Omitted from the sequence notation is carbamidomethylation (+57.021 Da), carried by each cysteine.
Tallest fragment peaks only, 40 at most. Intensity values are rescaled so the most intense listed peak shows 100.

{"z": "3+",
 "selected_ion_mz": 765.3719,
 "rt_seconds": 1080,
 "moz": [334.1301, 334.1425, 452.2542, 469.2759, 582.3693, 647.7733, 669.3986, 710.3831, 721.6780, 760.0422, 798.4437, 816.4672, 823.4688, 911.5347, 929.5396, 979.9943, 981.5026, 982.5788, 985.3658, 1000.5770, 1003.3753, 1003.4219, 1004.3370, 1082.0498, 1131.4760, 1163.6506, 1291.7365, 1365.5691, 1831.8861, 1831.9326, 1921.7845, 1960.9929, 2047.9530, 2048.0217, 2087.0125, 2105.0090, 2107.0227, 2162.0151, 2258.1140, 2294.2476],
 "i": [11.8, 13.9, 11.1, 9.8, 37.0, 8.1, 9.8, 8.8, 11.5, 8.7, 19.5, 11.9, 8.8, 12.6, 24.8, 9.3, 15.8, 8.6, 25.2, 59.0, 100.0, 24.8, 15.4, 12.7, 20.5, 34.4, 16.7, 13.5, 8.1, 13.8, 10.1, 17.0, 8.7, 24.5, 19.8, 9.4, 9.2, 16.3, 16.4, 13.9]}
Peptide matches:
1. QVQLISFIAYKPPGCEESGGN | high, 99%
Formula: C101H156N26O33S
Mass error: -4.8 ppm
Explained intensity: 71%
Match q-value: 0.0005
Order not fixed by the main ion series: Q1-L4, P12-E16, G20-N21
Assigned peaks: 1003.3753 y10; 1000.5770 b9; 582.3693 b5; 1163.6506 b10; 985.3658 y10-H2O; 929.5396 b8; 2048.0217 b18; 1131.4760 y11; 2087.0125 b19-H2O; 798.4437 b7-H2O; 1960.9929 b17; 1291.7365 b11; 1831.9326 b16; 1365.5691 y13; 911.5347 b8-H2O; 816.4672 b7; 334.1301 y4; 452.2542 b4-NH3; 469.2759 b4; 669.3986 b6; 2105.0090 b19; 982.5788 b9-H2O; 647.7733 y12++

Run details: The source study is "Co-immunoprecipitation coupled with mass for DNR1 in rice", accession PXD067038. Organism of origin: Oryza sativa. Conditions of this sample: strain: Zhonghua 11; genotype: pAct::DNR1-Flag transgenic; treatment: anti-Flag co-immunoprecipitation of DNR1-Flag; extract: anti-Flag immunoprecipitate, gel band. Protein cleavage by trypsin. Fragmentation by CID; spectra measured on autoflex.